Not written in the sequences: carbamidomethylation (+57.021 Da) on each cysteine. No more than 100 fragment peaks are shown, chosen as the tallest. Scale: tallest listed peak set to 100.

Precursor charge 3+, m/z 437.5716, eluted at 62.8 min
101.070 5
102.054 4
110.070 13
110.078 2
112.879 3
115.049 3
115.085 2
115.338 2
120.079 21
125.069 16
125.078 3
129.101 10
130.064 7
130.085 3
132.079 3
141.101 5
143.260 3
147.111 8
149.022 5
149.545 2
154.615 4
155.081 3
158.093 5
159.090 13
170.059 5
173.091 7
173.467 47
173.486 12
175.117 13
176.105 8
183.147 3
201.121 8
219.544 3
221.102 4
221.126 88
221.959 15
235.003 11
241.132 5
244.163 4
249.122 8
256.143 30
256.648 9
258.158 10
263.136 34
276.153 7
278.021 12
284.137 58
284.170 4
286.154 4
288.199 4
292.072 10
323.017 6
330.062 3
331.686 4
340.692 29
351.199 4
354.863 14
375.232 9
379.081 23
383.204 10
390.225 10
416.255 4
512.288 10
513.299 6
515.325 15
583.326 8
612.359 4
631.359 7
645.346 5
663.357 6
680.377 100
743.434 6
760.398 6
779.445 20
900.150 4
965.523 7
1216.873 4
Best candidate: TFPWVPAHSLR
Match probability: 99%
Next best: n/a
Mods: none
Molecular formula: C63H91N17O14
Calculated mass: 1309.6931 Da
Precursor mass error: -0.1 ppm
Peak identities: 680.377 y6; 221.126 a2; 284.137 int(PW); 256.143 int(PW-CO); 340.692 y6^2+; 120.079 imm. F; 779.445 y7; 354.863 y9^3+; 175.117 y1; 110.070 imm. H; 159.090 imm. W; 258.158 int(WV-CO); 383.204 int(PWV); 390.225 y7^2+; 512.288 y4; 256.648 y4^2+; 375.232 y3; 583.326 y5; 249.122 b2; 201.121 int(SL); 965.523 y8; 663.357 y6-NH3; 158.093 y1-NH3; 286.154 int(WV); 288.199 y2; 331.686 y6-H2O^2+

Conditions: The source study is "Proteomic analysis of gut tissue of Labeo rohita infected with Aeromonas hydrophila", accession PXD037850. The specimen is from Labeo rohita. Sample details: material: intestine tissue; treatment: vehicle (PBS injection); time: 48 hours post infection. Protease: trypsin. How were the spectra acquired? On Orbitrap Fusion, using HCD.